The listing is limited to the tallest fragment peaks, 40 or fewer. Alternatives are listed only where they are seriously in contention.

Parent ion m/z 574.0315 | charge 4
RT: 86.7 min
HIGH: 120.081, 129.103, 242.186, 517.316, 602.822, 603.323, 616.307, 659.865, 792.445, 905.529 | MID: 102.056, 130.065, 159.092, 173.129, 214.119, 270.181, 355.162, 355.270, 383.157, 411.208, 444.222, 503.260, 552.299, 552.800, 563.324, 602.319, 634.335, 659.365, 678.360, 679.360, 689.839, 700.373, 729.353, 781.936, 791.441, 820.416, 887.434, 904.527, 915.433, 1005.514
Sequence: LRDGETGWFPESFAHSITSR (90%)
PTMs: none | Elemental formula: C102H149N29O32 | Theoretical neutral mass: 2292.0923 Da | Explained intensity: 25% | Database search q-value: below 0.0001 | Source protein: Rho guanine nucleotide exchange factor 16 (Arhgef16, Q3U5C8) | Precursor neutral mass: 2292.097 Da
Ion assignments:
700.373  y6
1005.514  y9 +SFA
503.260  y9++
616.307  y11++ +PE
411.208  y11+++
689.839  y12++ +F
729.353  b7
915.433  b8 +W
887.434  a8
102.056  immonium E
120.081  immonium F
159.092  immonium W

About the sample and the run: Organism of origin: Mus musculus. Conditions of this sample: genotype: wild type; health: healthy. Digested with trypsin. Run on Q Exactive HF-X, fragmented with HCD.